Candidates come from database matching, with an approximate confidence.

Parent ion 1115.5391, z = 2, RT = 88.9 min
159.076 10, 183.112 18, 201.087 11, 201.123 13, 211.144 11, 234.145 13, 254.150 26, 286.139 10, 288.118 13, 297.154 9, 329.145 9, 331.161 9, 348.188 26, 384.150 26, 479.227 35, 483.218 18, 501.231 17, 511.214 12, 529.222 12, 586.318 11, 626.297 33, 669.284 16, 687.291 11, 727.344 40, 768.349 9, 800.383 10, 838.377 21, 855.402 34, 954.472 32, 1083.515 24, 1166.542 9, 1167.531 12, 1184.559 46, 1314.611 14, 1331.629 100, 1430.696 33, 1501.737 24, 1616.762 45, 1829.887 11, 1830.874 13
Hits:
  ISAEGGVDAVFTEVQTFMNSK, 0.99
Mods: none; Bonds covered: 15 of 20; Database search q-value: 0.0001; Protein: adenylate kinase (DPMN_152544, A0A9D4FHM8); Organism: Dreissena polymorpha; Measured neutral mass: 2229.064 Da; Order not fixed by the main ion series: I1-S2, A3-E4, G5-V7, S20-K21
Fragment assignments:
internal-SA	159.076
b2-H2O	183.112
internal-AE	201.087
b2	201.123
y2	234.145
b3-H2O	254.150
internal-VDA	286.139
internal-SAE	288.118
internal-GGVD	329.145
y3-NH3	331.161
y3	348.188
y4	479.227
y5	626.297
y6	727.344
b9	800.383
y7-NH3	838.377
y7	855.402
y8	954.472
y9	1083.515
y10-H2O	1166.542
y10-NH3	1167.531
y10	1184.559
y11-NH3	1314.611
y11	1331.629
y12	1430.696
y13	1501.737
y14	1616.762
y17	1829.887

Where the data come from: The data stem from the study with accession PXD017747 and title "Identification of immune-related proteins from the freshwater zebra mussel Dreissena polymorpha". organism=Dreissena polymorpha. Digestion was done with trypsin. The peptides were measured on Q Exactive HF.